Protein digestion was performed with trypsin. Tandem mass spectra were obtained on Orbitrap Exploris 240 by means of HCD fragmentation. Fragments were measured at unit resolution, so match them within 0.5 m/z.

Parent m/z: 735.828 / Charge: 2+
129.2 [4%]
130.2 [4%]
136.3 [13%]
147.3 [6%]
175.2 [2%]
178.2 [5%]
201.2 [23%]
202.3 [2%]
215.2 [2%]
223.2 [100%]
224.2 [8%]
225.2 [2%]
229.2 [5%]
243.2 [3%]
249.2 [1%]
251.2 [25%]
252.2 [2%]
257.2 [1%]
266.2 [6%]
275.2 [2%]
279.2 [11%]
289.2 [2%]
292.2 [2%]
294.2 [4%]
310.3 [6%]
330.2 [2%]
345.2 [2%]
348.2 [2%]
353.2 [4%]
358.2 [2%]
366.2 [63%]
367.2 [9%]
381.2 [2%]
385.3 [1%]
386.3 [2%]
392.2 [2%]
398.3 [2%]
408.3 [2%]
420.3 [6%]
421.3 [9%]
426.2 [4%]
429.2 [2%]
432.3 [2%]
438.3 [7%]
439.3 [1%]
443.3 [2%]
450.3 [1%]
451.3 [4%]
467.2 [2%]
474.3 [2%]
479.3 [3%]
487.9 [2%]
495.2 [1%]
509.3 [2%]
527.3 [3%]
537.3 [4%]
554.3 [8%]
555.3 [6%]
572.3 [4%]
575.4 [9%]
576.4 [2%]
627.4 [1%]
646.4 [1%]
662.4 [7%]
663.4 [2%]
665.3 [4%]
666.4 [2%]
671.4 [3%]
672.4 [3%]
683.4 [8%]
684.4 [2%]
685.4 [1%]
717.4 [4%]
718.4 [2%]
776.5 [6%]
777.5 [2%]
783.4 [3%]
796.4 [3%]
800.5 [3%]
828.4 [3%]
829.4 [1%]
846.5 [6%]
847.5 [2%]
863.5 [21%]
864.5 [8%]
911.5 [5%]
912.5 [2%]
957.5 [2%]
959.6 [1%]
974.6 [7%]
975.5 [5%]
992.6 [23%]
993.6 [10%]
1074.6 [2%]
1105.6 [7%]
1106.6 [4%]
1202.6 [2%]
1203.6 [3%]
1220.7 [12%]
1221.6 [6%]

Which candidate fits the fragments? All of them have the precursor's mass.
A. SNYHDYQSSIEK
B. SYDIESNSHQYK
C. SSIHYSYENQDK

(B)
Matched fragment ions of the b and y series: 5 for A, 14 for B and 5 for C.

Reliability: 0.99
Ion assignments:
ion	m/z
a2	223.2
b3	366.2
b2	251.2
y8	992.6
y7	863.5
immonium Y	136.3
y10	1220.7
y8 M+1	993.6
b3 M+1	367.2
y4	575.4
y3-NH3	421.3
y7 M+1	864.5
y9	1105.6
y8-H2O	974.6
y5	662.4
y3	438.3
y1	147.3
y10 M+1	1221.6
y2	310.3
y3-H2O	420.3
y6	776.5
y7-NH3	846.5
y1-H2O	129.2
y1-NH3	130.2
a4	451.3
y9 M+1	1106.6
b4	479.3
y10-NH3	1203.6
y10-H2O	1202.6
y4 M+1	576.4
b3-H2O	348.2
y7-NH3 M+1	847.5
y5 M+1	663.4
y6 M+1	777.5
y3 M+1	439.3